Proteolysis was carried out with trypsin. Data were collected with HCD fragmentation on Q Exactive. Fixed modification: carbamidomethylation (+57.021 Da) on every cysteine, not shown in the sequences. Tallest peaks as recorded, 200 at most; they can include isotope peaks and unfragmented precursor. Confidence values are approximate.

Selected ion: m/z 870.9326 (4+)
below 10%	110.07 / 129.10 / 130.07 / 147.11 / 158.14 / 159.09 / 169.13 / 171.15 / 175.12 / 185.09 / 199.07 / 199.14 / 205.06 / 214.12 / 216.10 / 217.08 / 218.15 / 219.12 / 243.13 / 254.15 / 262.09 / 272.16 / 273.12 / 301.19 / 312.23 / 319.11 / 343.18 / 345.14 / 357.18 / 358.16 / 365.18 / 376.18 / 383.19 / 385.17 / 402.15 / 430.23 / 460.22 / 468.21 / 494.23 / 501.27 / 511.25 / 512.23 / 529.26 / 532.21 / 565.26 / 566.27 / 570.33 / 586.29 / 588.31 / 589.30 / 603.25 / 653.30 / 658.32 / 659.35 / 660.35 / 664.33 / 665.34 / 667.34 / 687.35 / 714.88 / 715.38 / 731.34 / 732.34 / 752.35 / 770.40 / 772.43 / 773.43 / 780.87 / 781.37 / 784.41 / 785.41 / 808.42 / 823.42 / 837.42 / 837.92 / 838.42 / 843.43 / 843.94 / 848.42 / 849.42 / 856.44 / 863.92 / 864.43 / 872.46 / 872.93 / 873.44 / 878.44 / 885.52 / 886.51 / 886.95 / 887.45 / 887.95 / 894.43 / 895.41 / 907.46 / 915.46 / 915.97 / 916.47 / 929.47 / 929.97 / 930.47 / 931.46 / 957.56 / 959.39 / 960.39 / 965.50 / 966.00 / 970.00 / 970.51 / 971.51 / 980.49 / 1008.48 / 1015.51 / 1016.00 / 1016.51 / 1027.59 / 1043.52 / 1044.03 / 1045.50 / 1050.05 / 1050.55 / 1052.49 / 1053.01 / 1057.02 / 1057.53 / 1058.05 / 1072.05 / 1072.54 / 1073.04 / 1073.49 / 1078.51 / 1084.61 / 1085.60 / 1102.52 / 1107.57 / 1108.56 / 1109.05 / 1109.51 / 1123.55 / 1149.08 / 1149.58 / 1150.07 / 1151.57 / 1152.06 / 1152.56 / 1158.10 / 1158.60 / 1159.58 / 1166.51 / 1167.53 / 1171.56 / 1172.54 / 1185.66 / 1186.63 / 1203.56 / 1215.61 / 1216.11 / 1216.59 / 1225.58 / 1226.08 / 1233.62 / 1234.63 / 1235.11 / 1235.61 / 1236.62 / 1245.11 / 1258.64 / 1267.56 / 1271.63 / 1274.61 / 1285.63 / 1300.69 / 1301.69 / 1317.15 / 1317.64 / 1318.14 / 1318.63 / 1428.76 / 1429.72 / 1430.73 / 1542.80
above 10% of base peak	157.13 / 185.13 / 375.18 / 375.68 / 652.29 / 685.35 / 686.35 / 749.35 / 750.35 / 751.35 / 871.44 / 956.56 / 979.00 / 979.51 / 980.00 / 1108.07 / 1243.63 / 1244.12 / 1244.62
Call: ALSEQGISAEHLAQATHLVWATGGGM(+15.99)VPSAEM(+15.99)AK
Chance of being right: 0.99
Modified residues: oxidation on M26 and oxidation on M32; Matched intensity: 63%; Bonds covered: 22 of 33; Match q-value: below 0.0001; Order not shown by the fragments: A1-L2, E4-Q5, I7-H11, A13-H17
Fragment assignments: 110.07: imm(H), 129.10: y_1-H2O, 147.11: y_1, 157.13: a_2, 158.14: a_2 isotope, 159.09: imm(W), 185.09: int(PS), 185.13: b_2, 199.07: int(SE-H2O), 205.06: int(GM(+15.99)), 216.10: int(TGG), 217.08: int(SE), 218.15: y_2, 254.15: b_3-H2O, 262.09: int(GGM(+15.99)), 272.16: b_3, 273.12: int(TGGG), 301.19: y_3-CH4SO, 319.11: int(GGGM(+15.99)), 343.18: y_7-CH4SO^2, 345.14: int(SEQ), 365.18: y_3, 375.18: y_7^2, 375.68: y_7^2 isotope, 383.19: b_4-H2O, 385.17: int(PSAE), 430.23: y_4-CH4SO, 494.23: y_4, 501.27: a_5, 511.25: b_5-H2O, 512.23: b_5-NH3, 529.26: b_5, 532.21: int(PSAEM(+15.99)), 565.26: y_5, 586.29: b_6, 603.25: int(PSAEM(+15.99)A), 652.29: y_6, 653.30: y_6 isotope, 685.35: y_7-CH4SO, 686.35: y_7-CH4SO isotope, 687.35: y_7-CH4SO 2nd isotope, 731.34: y_7-H2O, 732.34: y_7-H2O isotope, 749.35: y_7, 750.35: y_7 isotope, 751.35: y_7 2nd isotope, 784.41: y_8-CH4SO, 848.42: y_8, 849.42: y_8 isotope, 863.92: b_17-H2O^2, 864.43: b_17-H2O^2 isotope, 872.93: b_17^2, 873.44: b_17^2 isotope, 929.47: b_18^2, 929.97: b_18^2 isotope, 930.47: b_18^2 2nd isotope, 970.00: b_19-H2O^2, 970.51: b_19-NH3^2, 979.00: b_19^2, 979.51: b_19^2 isotope, 980.00: b_19^2 2nd isotope, 1045.50: y_11-CH4SO, 1052.49: y_10, 1072.05: b_20^2, 1078.51: y_21-H2O^2, 1102.52: y_12-CH4SO, 1107.57: b_21^2, 1108.07: b_21^2 isotope, 1123.55: b_11, 1149.08: b_22-H2O^2, 1149.58: b_22-H2O^2 isotope, 1150.07: b_22-H2O^2 2nd isotope, 1158.10: b_22^2, 1158.60: b_22^2 isotope, 1166.51: y_12, 1203.56: y_13-CH4SO, 1234.63: b_25-H2O^2, 1235.11: b_25-NH3^2, 1235.61: b_25-NH3^2 isotope, 1236.62: b_12, 1243.63: b_25^2, 1244.12: b_25^2 isotope, 1244.62: b_25^2 2nd isotope, 1245.11: b_25^2 3rd isotope, 1267.56: y_13, 1317.15: b_26^2, 1317.64: b_26^2 isotope, 1318.14: b_26^2 2nd isotope